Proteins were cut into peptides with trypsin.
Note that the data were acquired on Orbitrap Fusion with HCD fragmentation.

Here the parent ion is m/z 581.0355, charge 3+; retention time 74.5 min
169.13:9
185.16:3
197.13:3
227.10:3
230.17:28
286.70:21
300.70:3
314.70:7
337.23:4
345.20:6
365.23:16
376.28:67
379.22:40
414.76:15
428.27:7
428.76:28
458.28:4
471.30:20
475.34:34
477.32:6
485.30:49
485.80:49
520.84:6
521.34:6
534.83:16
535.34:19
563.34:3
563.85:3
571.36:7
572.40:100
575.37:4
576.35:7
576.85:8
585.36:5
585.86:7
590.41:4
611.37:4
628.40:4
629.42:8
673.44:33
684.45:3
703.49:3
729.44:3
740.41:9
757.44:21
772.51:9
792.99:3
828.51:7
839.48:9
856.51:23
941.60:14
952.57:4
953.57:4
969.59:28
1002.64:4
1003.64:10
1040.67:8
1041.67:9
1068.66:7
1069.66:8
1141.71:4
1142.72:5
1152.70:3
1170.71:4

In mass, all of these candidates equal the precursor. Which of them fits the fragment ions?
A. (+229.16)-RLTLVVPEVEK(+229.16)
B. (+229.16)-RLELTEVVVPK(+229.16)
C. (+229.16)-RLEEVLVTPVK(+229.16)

Candidate C, (+229.16)-RLEEVLVTPVK(+229.16). Matched ions (b and y): 4 for A, 6 for B and 18 for C.

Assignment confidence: 0.99
Assigned peaks: 169.13 [int PV-CO]; 197.13 [int PV]; 230.17 [tag ion]; 286.70 [y3²⁺]; 314.70 [b3²⁺]; 337.23 [y4²⁺]; 376.28 [y1]; 379.22 [b4²⁺]; 428.76 [b5²⁺]; 475.34 [y2]; 485.30 [b6²⁺]; 485.80 [b6²⁺ iso1]; 534.83 [b7²⁺]; 535.34 [b7²⁺ iso1]; 572.40 [y3]; 576.35 [b8-H2O²⁺]; 576.85 [b8-H2O²⁺ iso1]; 585.36 [b8²⁺]; 585.86 [b8²⁺ iso1]; 611.37 [b3-NH3]; 628.40 [b3]; 673.44 [y4]; 729.44 [a4]; 740.41 [b4-NH3]; 757.44 [b4]; 772.51 [y5]; 828.51 [a5]; 839.48 [b5-NH3]; 856.51 [b5]; 941.60 [a6]; 952.57 [b6-NH3]; 953.57 [b6-NH3 iso1]; 969.59 [b6]; 1040.67 [a7]; 1041.67 [a7 iso1]; 1068.66 [b7]; 1069.66 [b7 iso1]